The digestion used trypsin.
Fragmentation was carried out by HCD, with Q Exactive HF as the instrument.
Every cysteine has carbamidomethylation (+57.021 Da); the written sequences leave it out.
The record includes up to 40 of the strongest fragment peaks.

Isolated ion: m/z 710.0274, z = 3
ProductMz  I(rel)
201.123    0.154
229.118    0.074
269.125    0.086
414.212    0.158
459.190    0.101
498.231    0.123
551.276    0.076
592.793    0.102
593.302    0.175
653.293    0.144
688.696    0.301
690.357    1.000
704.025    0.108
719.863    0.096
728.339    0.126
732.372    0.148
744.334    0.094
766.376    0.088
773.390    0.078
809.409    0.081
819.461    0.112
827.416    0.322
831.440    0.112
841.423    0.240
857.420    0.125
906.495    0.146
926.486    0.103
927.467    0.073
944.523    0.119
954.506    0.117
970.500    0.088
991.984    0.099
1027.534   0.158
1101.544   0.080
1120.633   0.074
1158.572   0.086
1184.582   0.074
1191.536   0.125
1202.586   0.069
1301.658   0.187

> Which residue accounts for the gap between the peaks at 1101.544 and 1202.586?
For a gap of 101.042, the match is threonine (T), with residue mass 101.048.

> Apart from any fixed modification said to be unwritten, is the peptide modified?
Yes, the following: oxidation on M5.

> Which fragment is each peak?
[(201.123, "int(TV)"), (269.125, "b2-NH3"), (414.212, "y8++"), (459.190, "int(PDM(+15.99)V)"), (498.231, "b4"), (551.276, "b9++"), (592.793, "b10-H2O++"), (593.302, "y6"), (688.696, "parent-CH4SO+++"), (690.357, "y7"), (704.025, "parent-H2O+++"), (719.863, "b12++"), (744.334, "b6"), (827.416, "y8"), (857.420, "b7"), (926.486, "y9"), (970.500, "b8"), (1027.534, "y10"), (1101.544, "b9"), (1158.572, "y11"), (1184.582, "b10-H2O"), (1202.586, "b10"), (1301.658, "b11")]

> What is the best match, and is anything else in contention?
ERPDM(+15.99)VLIMTVHPGFGGQK
Posterior probability: 95%
Not ruled out: none in contention

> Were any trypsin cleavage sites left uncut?
No missed cleavages.

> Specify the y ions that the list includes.
y6, y7, y8, y9, y10 and y11.